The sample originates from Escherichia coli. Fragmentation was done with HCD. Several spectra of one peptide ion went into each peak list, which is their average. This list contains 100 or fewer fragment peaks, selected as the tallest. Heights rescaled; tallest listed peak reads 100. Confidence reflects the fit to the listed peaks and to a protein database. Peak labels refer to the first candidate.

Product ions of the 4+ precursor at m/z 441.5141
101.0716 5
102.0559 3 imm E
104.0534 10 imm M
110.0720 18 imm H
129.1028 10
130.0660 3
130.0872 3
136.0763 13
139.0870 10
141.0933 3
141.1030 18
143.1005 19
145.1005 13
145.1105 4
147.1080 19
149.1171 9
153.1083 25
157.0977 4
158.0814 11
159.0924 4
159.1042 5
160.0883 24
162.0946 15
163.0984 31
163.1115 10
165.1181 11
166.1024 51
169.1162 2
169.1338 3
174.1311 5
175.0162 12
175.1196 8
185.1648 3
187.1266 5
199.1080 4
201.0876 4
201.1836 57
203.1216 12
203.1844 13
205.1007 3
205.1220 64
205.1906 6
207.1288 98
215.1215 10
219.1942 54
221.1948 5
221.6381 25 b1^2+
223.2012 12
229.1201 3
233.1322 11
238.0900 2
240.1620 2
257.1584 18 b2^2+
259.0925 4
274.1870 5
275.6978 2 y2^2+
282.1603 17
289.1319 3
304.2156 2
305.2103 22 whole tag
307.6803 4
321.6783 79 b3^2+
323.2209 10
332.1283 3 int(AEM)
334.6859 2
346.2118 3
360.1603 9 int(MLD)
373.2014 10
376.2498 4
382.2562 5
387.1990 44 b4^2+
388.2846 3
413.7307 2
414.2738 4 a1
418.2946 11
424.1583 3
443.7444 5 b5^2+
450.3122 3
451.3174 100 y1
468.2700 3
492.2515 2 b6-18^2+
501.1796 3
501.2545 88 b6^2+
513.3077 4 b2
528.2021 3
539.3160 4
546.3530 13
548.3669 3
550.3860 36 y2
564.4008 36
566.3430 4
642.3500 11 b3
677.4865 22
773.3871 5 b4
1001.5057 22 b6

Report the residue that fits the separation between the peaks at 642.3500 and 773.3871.
A residue mass of 131.0405, that of methionine (M), matches the observed gap of 131.0371.

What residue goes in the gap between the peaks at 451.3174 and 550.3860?
The difference is 99.0686, which corresponds to valine (V), residue mass 99.0684.

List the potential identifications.
[iTRAQ8plex]-HAEMLDVIVK[iTRAQ8plex]
Reliability: near certain, 99%

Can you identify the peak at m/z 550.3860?
m/z 550.3860: y2, the last 2 residues (VK), charge 1+.

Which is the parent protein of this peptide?
Trehalose-6-phosphate synthase (otsA, P31677), residues 428 to 437.

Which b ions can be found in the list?
b1, b2, b3, b4, b5 and b6.